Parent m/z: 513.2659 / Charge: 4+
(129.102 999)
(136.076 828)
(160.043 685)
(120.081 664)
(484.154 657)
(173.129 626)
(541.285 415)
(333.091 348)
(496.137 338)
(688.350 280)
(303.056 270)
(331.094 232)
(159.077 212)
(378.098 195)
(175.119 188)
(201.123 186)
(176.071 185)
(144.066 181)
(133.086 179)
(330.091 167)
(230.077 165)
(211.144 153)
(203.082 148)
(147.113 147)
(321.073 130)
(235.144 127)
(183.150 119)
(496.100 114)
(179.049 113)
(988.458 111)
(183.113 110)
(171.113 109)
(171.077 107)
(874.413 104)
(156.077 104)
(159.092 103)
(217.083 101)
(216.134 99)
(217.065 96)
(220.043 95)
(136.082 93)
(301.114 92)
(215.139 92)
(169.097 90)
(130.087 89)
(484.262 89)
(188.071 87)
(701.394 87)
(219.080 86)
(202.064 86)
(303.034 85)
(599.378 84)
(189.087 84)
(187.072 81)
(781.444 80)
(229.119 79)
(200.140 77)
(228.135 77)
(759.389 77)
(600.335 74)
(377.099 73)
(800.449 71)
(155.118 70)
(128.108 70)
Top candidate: SLSKLGDVYVNDAFGTAHR (0.99)
Mods: none
Chemical formula: C90H140N26O29
Calculated mass: 2049.0280 Da
Precursor error: +3.2 ppm
Intensity explained: 32%
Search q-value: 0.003
Observed mass: 2049.034 Da
Peak identities: 136.08 (imm Y); 120.08 (imm F); 173.13 (a2); 541.29 (y5); 688.35 (y6); 175.12 (y1); 201.12 (b2); 988.46 (y9); 183.11 (b2-H2O); 874.41 (y8); 301.11 (internal NDA); 484.26 (y4); 759.39 (y7); 800.45 (b8)

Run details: The sample material stems from Homo sapiens. Protease: trypsin. Spectra were acquired by HCD fragmentation; the instrument was Q Exactive HF.